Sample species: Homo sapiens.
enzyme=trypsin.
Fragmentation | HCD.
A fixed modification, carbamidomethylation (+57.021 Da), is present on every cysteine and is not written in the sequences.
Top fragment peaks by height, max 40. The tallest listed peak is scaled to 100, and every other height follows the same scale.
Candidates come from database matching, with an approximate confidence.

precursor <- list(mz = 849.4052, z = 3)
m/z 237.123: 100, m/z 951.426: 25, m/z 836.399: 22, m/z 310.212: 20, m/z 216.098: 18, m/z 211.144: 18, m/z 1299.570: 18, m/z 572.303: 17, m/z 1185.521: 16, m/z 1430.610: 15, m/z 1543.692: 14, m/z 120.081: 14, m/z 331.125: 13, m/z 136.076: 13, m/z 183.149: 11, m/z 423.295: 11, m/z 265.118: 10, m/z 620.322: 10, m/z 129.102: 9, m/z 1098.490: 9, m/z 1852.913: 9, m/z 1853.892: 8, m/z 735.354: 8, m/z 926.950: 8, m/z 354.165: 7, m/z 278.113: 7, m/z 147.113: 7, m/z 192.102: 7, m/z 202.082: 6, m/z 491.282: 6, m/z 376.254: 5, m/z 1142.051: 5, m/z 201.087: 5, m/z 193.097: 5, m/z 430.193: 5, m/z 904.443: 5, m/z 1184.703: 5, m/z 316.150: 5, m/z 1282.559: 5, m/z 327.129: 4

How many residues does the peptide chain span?
Residues: 22.

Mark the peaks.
{"a2+": 237.123, "y8+": 951.426, "y7+": 836.399, "VPL internal": 310.212, "NT internal": 216.098, "PL internal": 211.144, "y11+": 1299.570, "y10+": 1185.521, "y12+": 1430.610, "y13+": 1543.692, "immonium F": 120.081, "NTD internal": 331.125, "immonium Y": 136.076, "PL-CO internal": 183.149, "PLVL internal": 423.295, "b2+": 265.118, "y5+": 620.322, "y1-H2O+": 129.102, "y9+": 1098.490, "y16+": 1852.913, "y6+": 735.354, "y16++": 926.950, "YN internal": 278.113, "y1+": 147.113, "NS internal": 202.082, "y4+": 491.282, "y3+": 376.254, "NTDV internal": 430.193, "b8+": 904.443, "TDV internal": 316.150}

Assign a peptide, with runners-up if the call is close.
TYNTDVPLVLMNSFN[Deamidated]TDEDTKK
P(correct): 99%

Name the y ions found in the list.
y1, y3, y4, y5, y6, y7, y8, y9, y10, y11, y12, y13 and y16.

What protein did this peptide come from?
UTP--glucose-1-phosphate uridylyltransferase (UGP2, Q16851), residues 152 to 173.

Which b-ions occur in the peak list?
b2 and b8.

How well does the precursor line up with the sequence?
Computed m/z 849.4037, giving +1.7 ppm error.